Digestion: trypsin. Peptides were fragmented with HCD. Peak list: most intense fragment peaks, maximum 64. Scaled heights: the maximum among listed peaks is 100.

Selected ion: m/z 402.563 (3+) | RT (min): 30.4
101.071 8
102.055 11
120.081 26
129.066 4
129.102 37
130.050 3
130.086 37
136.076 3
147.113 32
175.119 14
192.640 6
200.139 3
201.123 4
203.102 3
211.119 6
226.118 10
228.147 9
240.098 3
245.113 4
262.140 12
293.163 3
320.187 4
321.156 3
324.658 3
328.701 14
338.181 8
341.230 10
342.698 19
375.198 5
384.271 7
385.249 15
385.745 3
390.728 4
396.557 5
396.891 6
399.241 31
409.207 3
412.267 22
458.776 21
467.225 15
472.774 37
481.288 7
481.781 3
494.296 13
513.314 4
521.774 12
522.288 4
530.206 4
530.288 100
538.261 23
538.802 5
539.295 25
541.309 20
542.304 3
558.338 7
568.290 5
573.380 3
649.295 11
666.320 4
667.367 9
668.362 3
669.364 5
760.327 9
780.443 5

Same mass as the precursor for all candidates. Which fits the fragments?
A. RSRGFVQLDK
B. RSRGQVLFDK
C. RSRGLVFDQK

B, RSRGQVLFDK. Matches (b and y ions) = 5 for A, 9 for B and 3 for C.

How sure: secure, 99%
Peak identities:
immonium Q: 101.071
immonium F: 120.081
y1-H2O: 129.102
y1-NH3: 130.086
y1: 147.113
y2-NH3: 245.113
y2: 262.140
b5++: 293.163
b6++: 342.698
b7-NH3++: 390.728
precursor-H2O+++: 396.557
precursor-NH3+++: 396.891
b7++: 399.241
y3: 409.207
b8++: 472.774
b9-NH3++: 521.774
y4: 522.288
b9++: 530.288
b5-NH3: 568.290
b6-NH3: 667.367
b7-NH3: 780.443